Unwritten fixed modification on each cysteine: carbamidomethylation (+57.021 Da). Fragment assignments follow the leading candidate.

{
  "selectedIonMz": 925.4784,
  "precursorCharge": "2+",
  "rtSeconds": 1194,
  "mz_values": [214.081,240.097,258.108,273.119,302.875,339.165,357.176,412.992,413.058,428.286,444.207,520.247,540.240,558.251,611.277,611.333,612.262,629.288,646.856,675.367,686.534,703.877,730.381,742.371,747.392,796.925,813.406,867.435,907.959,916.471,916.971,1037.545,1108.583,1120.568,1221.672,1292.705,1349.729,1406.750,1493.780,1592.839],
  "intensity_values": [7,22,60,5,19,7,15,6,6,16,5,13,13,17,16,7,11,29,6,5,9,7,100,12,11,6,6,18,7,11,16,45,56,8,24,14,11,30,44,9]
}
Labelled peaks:
240.097  b2-H2O
258.108  b2
273.119  int SGGA
339.165  b3-H2O
357.176  b3
444.207  b4
520.247  y6
540.240  b6-H2O
558.251  b6
611.277  b7-H2O
611.333  y13(2+)
612.262  b7-NH3
629.288  b7
646.856  y14(2+)
675.367  y15(2+)
703.877  y16(2+)
730.381  y8
742.371  b8
747.392  y17(2+)
796.925  y18(2+)
813.406  b9
867.435  y9
916.471  parent-H2O(2+)
916.971  parent-NH3(2+)
1037.545  y11
1108.583  y12
1120.568  b12
1221.672  y13
1292.705  y14
1349.729  y15
1406.750  y16
1493.780  y17
1592.839  y18
Interpretation: [+42.0106]-TNVSGGAIALGHPLGGSGSR (low)
Observed mass: 1848.942 Da

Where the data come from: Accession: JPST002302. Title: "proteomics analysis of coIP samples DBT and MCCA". The sample originates from Mus musculus. Experimental condition: treatment: anti-MCCA antibody pull-down. The proteins were cleaved with trypsin. Fragmentation was carried out by HCD, with Q Exactive as the instrument.